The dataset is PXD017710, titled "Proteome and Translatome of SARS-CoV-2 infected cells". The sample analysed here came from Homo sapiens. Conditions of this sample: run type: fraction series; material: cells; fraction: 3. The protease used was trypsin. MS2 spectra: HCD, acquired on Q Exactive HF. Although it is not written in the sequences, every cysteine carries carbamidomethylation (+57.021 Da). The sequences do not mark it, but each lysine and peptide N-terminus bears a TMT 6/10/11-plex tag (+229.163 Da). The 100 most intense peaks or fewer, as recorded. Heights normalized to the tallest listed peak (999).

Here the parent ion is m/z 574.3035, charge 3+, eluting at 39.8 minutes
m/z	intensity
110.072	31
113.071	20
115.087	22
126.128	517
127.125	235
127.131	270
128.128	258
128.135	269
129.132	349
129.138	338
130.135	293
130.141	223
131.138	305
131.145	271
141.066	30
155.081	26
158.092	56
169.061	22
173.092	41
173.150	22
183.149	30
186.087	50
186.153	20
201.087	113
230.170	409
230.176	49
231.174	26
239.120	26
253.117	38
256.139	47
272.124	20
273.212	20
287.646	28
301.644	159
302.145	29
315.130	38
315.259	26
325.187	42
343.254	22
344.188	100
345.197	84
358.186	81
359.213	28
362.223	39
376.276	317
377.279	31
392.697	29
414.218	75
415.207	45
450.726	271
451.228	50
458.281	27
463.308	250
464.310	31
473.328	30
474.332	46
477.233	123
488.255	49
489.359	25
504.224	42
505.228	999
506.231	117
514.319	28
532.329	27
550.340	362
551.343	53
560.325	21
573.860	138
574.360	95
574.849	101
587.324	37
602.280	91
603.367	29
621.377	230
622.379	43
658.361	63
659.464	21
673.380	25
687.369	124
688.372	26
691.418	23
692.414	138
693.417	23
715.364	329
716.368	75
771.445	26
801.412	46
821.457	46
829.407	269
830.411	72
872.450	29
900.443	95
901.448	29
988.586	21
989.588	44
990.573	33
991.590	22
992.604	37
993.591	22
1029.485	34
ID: DCPLNAEAASSK, 0.99
Modified residues: only the fixed ones | Chemical formula: C66[13C]8H123N17[15N]2O25S | Monoisotopic mass: 1719.8867 Da | Intensity explained: 78% | Species: Homo sapiens | Residues whose order the peaks leave open: none
Fragment assignments:
126.13  reporter ion
127.13  reporter ion
127.13  reporter ion
128.13  reporter ion
128.14  reporter ion
129.13  reporter ion
129.14  reporter ion
130.14  reporter ion
130.14  reporter ion
131.14  reporter ion
131.15  reporter ion
158.09  int(NA-CO)
173.09  int(AE-CO)
186.09  int(NA)
201.09  int(AE)
230.17  whole tag
231.17  whole tag isotope
272.12  int(AEA)
315.13  int(NAE)
325.19  int(PLN)
345.20  b1
376.28  y1
377.28  y1 isotope
463.31  y2
464.31  y2 isotope
477.23  a2
505.23  b2
506.23  b2 isotope
532.33  y3-H2O
550.34  y3
551.34  y3 isotope
602.28  b3
603.37  y4-H2O
621.38  y4
622.38  y4 isotope
687.37  a4
688.37  a4 isotope
692.41  y5
693.42  y5 isotope
715.36  b4
716.37  b4 isotope
801.41  a5
821.46  y6
829.41  b5
830.41  b5 isotope
872.45  a6
900.44  b6
901.45  b6 isotope
1029.49  b7